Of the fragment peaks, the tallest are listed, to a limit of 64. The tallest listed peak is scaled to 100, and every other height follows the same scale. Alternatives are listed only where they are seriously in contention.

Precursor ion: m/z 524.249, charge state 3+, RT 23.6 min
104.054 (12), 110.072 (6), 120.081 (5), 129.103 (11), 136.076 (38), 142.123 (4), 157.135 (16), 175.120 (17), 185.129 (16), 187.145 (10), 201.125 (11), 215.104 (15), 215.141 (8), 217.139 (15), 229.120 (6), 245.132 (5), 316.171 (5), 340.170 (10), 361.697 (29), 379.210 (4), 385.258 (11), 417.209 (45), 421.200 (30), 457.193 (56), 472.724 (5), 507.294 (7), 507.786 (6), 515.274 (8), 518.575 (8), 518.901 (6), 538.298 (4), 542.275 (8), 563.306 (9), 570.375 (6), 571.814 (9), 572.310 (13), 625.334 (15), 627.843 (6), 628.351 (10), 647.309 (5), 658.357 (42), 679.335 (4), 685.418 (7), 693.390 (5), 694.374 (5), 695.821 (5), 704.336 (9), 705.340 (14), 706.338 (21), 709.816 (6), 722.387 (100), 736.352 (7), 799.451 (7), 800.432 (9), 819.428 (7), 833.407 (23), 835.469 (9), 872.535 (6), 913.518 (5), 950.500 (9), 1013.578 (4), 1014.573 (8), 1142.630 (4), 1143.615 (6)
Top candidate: YNINLAADPGETVR and a calcium ion in place of two protons (+37.947 Da), position not fixed by the fragments
Assignment confidence: very low, 35%
Alternatives: something else, medium, 65%
Precursor neutral mass: 1569.725 Da
Peak assignments: 175.120 = y1; 658.357 = y6; 647.309 = y12^2; 704.336 = y13^2; 695.821 = y13-NH3^2; 518.575 = prec-NH3^3; 136.076 = immonium Y

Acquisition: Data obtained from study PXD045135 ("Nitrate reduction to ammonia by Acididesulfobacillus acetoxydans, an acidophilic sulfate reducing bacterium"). Source organism: Acididesulfobacillus acetoxydans. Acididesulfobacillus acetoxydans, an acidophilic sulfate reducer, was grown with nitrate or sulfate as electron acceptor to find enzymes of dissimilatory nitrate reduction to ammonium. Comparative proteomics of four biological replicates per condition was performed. Experimental condition: strain: DSM 29876; material: cells; medium: anoxic basal medium with glycerol and yeast extract; time: mid-exponential phase; treatment: nitrate as electron acceptor (20 mM nitrate). The proteins underwent trypsin digestion. Run on Orbitrap Exploris 480, fragmented with HCD.